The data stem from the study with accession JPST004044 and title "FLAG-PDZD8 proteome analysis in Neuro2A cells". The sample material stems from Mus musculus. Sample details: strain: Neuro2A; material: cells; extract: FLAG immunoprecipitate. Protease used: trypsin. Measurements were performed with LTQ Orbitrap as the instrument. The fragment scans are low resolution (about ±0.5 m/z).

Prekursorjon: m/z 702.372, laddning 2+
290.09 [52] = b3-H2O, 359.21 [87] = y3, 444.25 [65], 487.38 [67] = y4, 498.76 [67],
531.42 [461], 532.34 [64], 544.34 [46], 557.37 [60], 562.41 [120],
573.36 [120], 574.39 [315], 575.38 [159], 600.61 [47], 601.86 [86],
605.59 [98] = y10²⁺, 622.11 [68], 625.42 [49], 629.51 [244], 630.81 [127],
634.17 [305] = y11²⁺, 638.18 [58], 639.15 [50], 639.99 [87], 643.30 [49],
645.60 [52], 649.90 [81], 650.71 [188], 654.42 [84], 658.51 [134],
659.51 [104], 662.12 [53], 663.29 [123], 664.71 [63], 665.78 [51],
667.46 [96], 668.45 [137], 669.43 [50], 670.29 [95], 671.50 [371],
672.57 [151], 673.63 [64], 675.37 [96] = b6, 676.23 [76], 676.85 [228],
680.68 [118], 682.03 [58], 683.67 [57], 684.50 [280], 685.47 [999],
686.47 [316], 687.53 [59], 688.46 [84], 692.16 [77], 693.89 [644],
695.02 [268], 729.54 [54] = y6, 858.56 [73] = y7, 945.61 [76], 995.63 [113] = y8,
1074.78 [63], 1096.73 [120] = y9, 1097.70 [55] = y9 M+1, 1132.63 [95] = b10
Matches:
1) HGLTHEELKSPR (0.99)
Modified residues: none | Molecular formula: C60H98N20O19 | Calculated monoisotopic mass: 1402.7317 Da | Intensity explained: 14% | Order not fixed by the main ion series: E7-L8, P11-R12